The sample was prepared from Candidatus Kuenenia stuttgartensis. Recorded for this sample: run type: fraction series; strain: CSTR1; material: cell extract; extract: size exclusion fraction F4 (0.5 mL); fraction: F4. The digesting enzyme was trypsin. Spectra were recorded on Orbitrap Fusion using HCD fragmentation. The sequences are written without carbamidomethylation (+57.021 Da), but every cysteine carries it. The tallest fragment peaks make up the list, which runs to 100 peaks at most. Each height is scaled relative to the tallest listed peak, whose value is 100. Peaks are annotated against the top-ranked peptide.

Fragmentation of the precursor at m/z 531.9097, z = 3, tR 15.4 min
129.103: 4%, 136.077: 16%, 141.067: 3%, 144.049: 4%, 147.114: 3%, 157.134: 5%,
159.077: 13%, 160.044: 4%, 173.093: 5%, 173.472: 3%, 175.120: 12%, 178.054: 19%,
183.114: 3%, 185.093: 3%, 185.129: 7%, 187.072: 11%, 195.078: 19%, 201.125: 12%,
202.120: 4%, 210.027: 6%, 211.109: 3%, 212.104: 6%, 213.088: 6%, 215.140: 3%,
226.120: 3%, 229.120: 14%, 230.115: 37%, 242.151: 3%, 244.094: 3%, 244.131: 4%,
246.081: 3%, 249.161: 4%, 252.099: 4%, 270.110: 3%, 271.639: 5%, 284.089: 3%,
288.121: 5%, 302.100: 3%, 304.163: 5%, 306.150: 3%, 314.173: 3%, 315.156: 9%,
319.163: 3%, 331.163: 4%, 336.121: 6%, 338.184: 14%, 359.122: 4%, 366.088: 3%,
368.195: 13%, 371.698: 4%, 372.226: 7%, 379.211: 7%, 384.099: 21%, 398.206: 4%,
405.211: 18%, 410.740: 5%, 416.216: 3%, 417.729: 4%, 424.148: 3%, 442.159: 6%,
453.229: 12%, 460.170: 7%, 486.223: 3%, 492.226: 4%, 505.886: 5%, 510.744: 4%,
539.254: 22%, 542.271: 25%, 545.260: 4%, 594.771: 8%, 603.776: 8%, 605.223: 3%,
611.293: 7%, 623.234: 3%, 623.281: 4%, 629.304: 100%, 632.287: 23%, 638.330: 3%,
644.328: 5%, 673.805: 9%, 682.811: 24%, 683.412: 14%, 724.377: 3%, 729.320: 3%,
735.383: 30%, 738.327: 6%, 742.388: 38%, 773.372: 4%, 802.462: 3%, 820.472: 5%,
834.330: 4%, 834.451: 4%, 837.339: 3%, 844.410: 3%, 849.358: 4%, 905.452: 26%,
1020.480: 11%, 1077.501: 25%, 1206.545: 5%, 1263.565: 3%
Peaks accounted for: imm Y = 136.08, internal TG-18 = 141.07, internal TG = 159.08, y1 = 175.12, internal IS-18 = 183.11, internal GE = 187.07, internal IS = 201.13, a2 = 202.12, b2-18 = 212.10, b2-17 = 213.09, b2 = 230.12, internal GEG = 244.09, internal TGE-18 = 270.11, y4^2 = 271.64, internal EGD-18 = 284.09, internal TGE = 288.12, internal EGD = 302.10, y2 = 304.16, y5-18^2 = 306.15, y5^2 = 315.16, b3 = 331.16, internal GDY = 336.12, internal ISH = 338.18, internal GEGD = 359.12, y6^2 = 371.70, y3 = 405.21, y7^2 = 453.23, y8^2 = 510.74, y9^2 = 539.25, y4 = 542.27, y10-18^2 = 594.77, y10^2 = 603.78, y5-18 = 611.29, y11-18^2 = 623.28, y5 = 629.30, y11^2 = 632.29, y12-18^2 = 673.81, y12^2 = 682.81, y6-18 = 724.38, y13-17^2 = 738.33, y6 = 742.39, b8-18 = 834.33, y7 = 905.45, y8 = 1020.48, y9 = 1077.50, y10 = 1206.55, y11 = 1263.57
ID: TQTGEGDYISHTER 99%
Modified residues: none
Protein: Exported protein (KsCSTR_07840, Q1PZG0)
Residues: 117-130
Species: Kuenenia stuttgartiensis